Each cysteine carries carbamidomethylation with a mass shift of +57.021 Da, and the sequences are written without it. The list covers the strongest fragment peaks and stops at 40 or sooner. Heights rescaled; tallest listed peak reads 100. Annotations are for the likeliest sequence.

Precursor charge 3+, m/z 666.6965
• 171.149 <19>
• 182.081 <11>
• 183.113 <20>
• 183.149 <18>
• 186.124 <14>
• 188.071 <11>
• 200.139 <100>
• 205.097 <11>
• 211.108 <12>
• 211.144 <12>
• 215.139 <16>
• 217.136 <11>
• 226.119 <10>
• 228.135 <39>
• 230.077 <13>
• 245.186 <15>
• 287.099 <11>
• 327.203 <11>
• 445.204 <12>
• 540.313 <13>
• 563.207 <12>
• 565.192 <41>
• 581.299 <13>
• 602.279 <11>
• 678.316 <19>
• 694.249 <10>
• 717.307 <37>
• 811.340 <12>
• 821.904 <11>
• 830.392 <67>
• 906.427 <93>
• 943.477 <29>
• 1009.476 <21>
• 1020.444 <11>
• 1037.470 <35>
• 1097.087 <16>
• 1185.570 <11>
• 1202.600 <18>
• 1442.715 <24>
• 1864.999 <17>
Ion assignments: 245.186: y2 +LL, 186.124: b2 +KG, 602.279: b6, 717.307: b7 +D, 830.392: b8 +L, 943.477: b9 +I, 1185.570: b12 +NAG, 1442.715: b14 +KE
Suggested sequence: KGTEDADLINAGKEPITLL, probability 90%
Mods: none
Calculated mass: 1997.0681 Da
Precursor mass error: -0.2 ppm
Bond coverage: 8 of 18
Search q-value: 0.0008
Order taken from the database: K1-G2, T3-A6, N10-G12, K13-E14, P15-T17

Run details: This one is from Caenorhabditis elegans. Sample details: strain: syp-4::ha(ie29); gfp::cosa-1(meIs8); genotype: HA-tagged SYP-4, GFP-tagged COSA-1; material: meiotic nuclei from germline; time: young adult (48 hours after L1); medium: peptone-enriched nematode growth medium with E. coli OP50; treatment: bait: anti-HA antibody (SYP-4::HA); extract: anti-HA immunoprecipitation, in-gel digestion. The peptides come from proteins digested with chymotrypsin.